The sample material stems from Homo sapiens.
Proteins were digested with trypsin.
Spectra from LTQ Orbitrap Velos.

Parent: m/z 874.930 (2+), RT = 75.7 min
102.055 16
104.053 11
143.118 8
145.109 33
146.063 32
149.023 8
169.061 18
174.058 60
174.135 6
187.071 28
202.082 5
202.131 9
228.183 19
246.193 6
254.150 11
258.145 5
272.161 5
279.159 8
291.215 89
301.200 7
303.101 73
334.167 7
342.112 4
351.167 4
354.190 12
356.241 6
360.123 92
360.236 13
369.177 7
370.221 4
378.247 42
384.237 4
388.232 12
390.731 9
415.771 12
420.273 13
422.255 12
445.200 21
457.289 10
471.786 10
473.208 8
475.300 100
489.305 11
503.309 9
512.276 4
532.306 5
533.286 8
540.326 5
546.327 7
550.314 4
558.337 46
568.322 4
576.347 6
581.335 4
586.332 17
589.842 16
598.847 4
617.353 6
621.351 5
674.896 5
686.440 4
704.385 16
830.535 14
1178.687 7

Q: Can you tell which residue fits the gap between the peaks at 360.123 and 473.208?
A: Gap: 113.085 | Match: leucine or isoleucine (L/I) | Residue mass: 113.084

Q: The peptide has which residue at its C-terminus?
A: Lysine (K).

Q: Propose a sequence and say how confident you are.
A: (+42.01)-MEGISNFK(+144.10)T(+79.97)PSK(+144.10)
ID confidence: confident

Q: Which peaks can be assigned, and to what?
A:
- y3, 475.300
- b3, 360.123
- y1, 291.215
- b2, 303.101
- b1, 174.058
- y4-H3PO4, 558.337
- y2, 378.247
- cleaved tag, 145.109
- a1, 146.063
- int(EG), 187.071
- int(EG-H2O), 169.061
- y8-H3PO4++, 589.842
- immonium E, 102.055
- y5-H3PO4, 830.535
- y2-H2O, 360.236
- int(FK(+144.10)), 420.273
- y6-H3PO4++, 489.305
- immonium M, 104.053
- y3-H2O, 457.289
- b4, 473.208
- y7-H3PO4++, 546.327
- y8-H3PO4, 1178.687
- int(SNFK(+144.10)), 621.351
- int(SN), 202.082
- int(GIS), 258.145
- y10-H3PO4++, 674.896
- b3-H2O, 342.112

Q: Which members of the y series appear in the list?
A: y1, y2 and y3.

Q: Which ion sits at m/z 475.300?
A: The signal at m/z 475.300 is annotated y3: the last 3 residues (PSK), charge 1+.

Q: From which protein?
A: Lymphokine-activated killer T-cell-originated protein kinase (PBK, Q96KB5), residues 1 to 12.